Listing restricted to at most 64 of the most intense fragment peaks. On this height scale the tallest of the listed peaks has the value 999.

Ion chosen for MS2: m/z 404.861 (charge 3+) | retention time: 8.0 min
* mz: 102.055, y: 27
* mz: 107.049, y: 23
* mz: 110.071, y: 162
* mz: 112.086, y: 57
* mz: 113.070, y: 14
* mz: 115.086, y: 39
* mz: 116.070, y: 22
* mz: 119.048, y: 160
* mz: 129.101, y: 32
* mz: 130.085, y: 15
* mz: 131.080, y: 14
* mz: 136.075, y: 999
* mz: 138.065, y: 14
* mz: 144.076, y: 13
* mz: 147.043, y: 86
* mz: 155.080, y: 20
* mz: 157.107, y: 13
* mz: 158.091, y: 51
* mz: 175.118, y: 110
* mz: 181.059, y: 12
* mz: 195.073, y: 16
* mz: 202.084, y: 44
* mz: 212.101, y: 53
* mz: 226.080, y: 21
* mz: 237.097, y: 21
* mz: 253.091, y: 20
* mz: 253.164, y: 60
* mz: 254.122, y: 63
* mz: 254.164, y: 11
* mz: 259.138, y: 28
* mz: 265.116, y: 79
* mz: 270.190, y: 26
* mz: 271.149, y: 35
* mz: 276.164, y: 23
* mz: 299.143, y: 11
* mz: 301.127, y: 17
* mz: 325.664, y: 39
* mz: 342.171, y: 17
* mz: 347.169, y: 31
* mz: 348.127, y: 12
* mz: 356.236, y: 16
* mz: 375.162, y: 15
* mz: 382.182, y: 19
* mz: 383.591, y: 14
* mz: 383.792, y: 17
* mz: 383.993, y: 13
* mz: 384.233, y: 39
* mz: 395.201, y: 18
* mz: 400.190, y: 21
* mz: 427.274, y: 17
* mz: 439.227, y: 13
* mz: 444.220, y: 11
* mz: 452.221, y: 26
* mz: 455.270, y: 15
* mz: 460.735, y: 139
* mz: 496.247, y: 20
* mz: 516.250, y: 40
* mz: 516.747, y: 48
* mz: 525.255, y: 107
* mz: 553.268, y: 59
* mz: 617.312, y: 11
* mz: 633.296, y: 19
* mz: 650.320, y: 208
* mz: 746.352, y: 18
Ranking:
1. YENRPGGYTR: secure
PTMs: none; Elemental formula: C52H77N17O17; Explained intensity: 67%; From protein: Large ribosomal subunit protein bL17 (rplQ, O86775); Species: Streptomyces coelicolor; Precursor neutral mass: 1211.561 Da
Fragment matches:
* mz: 102.055, y: 27, annotation: immonium E
* mz: 107.049, y: 23, annotation: none
* mz: 110.071, y: 162, annotation: none
* mz: 112.086, y: 57, annotation: immonium R-NH3
* mz: 113.070, y: 14, annotation: none
* mz: 115.086, y: 39, annotation: none
* mz: 116.070, y: 22, annotation: none
* mz: 119.048, y: 160, annotation: none
* mz: 129.101, y: 32, annotation: none
* mz: 130.085, y: 15, annotation: none
* mz: 131.080, y: 14, annotation: none
* mz: 136.075, y: 999, annotation: immonium Y
* mz: 138.065, y: 14, annotation: none
* mz: 144.076, y: 13, annotation: none
* mz: 147.043, y: 86, annotation: none
* mz: 155.080, y: 20, annotation: internal PG
* mz: 157.107, y: 13, annotation: y1-H2O
* mz: 158.091, y: 51, annotation: y1-NH3
* mz: 175.118, y: 110, annotation: y1
* mz: 181.059, y: 12, annotation: none
* mz: 195.073, y: 16, annotation: none
* mz: 202.084, y: 44, annotation: none
* mz: 212.101, y: 53, annotation: internal PGG
* mz: 226.080, y: 21, annotation: none
* mz: 237.097, y: 21, annotation: none
* mz: 253.091, y: 20, annotation: none
* mz: 253.164, y: 60, annotation: none
* mz: 254.122, y: 63, annotation: none
* mz: 254.164, y: 11, annotation: none
* mz: 259.138, y: 28, annotation: y2-NH3
* mz: 265.116, y: 79, annotation: a2
* mz: 270.190, y: 26, annotation: none
* mz: 271.149, y: 35, annotation: internal NR
* mz: 276.164, y: 23, annotation: y2
* mz: 299.143, y: 11, annotation: none
* mz: 301.127, y: 17, annotation: none
* mz: 325.664, y: 39, annotation: y6 2+
* mz: 342.171, y: 17, annotation: none
* mz: 347.169, y: 31, annotation: none
* mz: 348.127, y: 12, annotation: none
* mz: 356.236, y: 16, annotation: none
* mz: 375.162, y: 15, annotation: internal PGGY
* mz: 382.182, y: 19, annotation: internal ENR-H2O
* mz: 383.591, y: 14, annotation: none
* mz: 383.792, y: 17, annotation: none
* mz: 383.993, y: 13, annotation: none
* mz: 384.233, y: 39, annotation: none
* mz: 395.201, y: 18, annotation: y7-NH3 2+
* mz: 400.190, y: 21, annotation: internal ENR
* mz: 427.274, y: 17, annotation: none
* mz: 439.227, y: 13, annotation: y3
* mz: 444.220, y: 11, annotation: none
* mz: 452.221, y: 26, annotation: y8-NH3 2+
* mz: 455.270, y: 15, annotation: none
* mz: 460.735, y: 139, annotation: y8 2+
* mz: 496.247, y: 20, annotation: y4
* mz: 516.250, y: 40, annotation: y9-H2O 2+
* mz: 516.747, y: 48, annotation: y9-NH3 2+
* mz: 525.255, y: 107, annotation: y9 2+
* mz: 553.268, y: 59, annotation: y5
* mz: 617.312, y: 11, annotation: none
* mz: 633.296, y: 19, annotation: y6-NH3
* mz: 650.320, y: 208, annotation: y6
* mz: 746.352, y: 18, annotation: none

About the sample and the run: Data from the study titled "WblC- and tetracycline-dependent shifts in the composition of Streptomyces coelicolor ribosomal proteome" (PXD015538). The biological material was derived from Streptomyces coelicolor A3(2). The sample: strain: A3(2); material: 70S ribosome fraction; genotype: wild type; treatment: untreated. Cleavage enzyme: trypsin. Instrument = Q Exactive; fragmentation = HCD.